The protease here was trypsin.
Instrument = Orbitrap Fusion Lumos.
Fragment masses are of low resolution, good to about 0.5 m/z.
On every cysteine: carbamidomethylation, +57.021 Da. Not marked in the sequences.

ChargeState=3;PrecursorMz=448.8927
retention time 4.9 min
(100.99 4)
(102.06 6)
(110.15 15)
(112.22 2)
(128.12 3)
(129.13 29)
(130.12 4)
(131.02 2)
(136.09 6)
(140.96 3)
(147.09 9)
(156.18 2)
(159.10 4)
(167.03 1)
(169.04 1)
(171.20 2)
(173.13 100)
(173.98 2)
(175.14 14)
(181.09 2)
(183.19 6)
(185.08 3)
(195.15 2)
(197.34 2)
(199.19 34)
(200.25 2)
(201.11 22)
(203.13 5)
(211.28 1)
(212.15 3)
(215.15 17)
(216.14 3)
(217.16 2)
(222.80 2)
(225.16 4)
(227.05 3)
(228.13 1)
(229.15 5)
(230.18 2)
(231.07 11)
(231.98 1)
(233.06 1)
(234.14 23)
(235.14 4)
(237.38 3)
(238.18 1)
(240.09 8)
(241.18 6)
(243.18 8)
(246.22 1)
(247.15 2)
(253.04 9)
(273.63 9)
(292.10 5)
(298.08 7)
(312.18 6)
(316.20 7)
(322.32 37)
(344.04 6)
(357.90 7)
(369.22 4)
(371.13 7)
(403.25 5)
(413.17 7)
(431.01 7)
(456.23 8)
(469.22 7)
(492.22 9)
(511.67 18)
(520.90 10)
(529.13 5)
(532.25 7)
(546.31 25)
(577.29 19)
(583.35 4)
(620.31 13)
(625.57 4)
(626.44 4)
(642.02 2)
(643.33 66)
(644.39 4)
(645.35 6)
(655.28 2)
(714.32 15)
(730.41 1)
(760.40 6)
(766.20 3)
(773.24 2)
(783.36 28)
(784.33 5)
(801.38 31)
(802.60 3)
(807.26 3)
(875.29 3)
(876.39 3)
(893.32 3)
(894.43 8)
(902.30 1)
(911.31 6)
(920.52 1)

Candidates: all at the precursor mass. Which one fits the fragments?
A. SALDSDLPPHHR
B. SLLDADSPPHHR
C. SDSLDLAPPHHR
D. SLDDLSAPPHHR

D
In terms of matched b and y ions, the counts are 9 for A, 10 for B, 12 for C and 14 for D.

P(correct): 0.99
Assignments:
175.14 → y1
312.18 → y2
546.31 → y4
273.63 → y4^2
643.33 → y5
322.32 → y5^2
714.32 → y6
801.38 → y7
201.11 → b2
783.36 → y7-H2O
620.31 → y11-H2O^2
298.08 → b3-H2O
413.17 → b4-H2O
173.13 → a2
110.15 → H immonium
644.39 → y5 M+1